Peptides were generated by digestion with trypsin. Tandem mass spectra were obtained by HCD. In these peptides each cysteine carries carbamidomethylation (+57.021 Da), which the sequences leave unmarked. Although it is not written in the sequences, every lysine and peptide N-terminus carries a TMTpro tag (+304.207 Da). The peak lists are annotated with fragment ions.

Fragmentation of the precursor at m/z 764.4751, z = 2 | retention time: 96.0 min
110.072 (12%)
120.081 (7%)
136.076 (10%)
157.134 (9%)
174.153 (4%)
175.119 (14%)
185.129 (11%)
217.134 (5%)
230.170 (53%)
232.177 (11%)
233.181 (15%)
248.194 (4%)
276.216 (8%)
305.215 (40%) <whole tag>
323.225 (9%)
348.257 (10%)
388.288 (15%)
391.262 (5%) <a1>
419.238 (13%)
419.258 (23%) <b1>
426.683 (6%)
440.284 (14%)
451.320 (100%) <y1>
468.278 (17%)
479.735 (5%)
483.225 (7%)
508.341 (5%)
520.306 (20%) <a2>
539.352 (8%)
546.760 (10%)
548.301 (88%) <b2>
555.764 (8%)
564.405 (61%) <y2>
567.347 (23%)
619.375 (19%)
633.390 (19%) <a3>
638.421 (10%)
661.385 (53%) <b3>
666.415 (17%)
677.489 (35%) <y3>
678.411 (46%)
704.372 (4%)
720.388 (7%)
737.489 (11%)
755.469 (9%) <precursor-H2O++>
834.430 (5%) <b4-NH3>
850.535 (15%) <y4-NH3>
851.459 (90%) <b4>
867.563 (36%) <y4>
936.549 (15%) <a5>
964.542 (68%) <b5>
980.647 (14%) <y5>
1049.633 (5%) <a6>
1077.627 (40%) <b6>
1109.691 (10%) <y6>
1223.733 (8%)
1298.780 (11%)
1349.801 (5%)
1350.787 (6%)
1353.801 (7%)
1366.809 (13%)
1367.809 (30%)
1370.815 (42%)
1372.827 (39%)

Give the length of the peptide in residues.
It has 7 residues.

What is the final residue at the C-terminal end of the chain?
K (lysine).

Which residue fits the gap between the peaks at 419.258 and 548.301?
The spacing comes out at 129.043. That corresponds to glutamate (E), residue mass 129.043.

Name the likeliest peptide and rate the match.
NEIW[Trp->Kynurenin]LLK, 90%

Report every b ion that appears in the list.
b1, b2, b3, b4, b5 and b6.

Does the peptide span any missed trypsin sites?
Zero missed sites.

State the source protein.
Heme-binding protein 1 (HEBP1, Q9NRV9, Homo sapiens), residues 182 to 188.

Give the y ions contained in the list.
y1, y2, y3, y4, y5 and y6.